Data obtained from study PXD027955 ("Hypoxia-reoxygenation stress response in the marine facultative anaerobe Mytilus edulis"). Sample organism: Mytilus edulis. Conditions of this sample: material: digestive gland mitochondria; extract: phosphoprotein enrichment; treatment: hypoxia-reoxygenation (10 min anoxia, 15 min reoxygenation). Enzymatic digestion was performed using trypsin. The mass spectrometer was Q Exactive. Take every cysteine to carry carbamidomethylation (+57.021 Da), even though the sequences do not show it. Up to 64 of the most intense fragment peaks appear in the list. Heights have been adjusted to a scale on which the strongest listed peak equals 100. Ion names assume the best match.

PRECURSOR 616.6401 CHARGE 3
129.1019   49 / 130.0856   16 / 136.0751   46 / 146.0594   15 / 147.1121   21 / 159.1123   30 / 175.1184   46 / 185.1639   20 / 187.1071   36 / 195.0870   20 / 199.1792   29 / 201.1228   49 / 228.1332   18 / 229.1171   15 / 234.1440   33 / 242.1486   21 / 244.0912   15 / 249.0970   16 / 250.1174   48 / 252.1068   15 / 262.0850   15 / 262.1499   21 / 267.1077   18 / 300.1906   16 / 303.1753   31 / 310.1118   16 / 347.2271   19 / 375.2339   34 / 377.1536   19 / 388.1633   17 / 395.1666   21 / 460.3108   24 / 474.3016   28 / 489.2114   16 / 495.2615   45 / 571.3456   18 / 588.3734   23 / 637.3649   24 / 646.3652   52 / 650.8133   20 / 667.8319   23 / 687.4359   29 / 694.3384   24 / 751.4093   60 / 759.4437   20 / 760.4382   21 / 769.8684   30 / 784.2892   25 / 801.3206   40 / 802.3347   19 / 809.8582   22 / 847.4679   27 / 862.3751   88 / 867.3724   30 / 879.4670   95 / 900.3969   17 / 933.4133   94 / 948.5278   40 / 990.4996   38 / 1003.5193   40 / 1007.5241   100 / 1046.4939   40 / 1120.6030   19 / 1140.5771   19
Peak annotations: y1 (147.1121) | y2 (234.1440) | y3 (347.2271) | y4 (460.3108) | y5 (588.3734) | y6 (687.4359) | y7 (847.4679) | b8 (801.3206) | b9 (900.3969) | y1-H2O (129.1019) | y1-NH3 (130.0856) | y5-NH3 (571.3456) | a2 (250.1174) | int(GGH) (252.1068) | int(CVQ) (388.1633) | int(TCVQ) (489.2114) | Y immonium (136.0751)
Proposed peptide: NYGGHNSAVTCVQLLSK [almost certain, 99%]
Chemical formula: C78H126N24O26S
Calculated monoisotopic mass: 1846.8996 Da
Share of listed intensity explained: 23%
Bonds covered: 9 of 16
Measured neutral mass: 1846.898 Da
Stretches of unproven order: N1-A8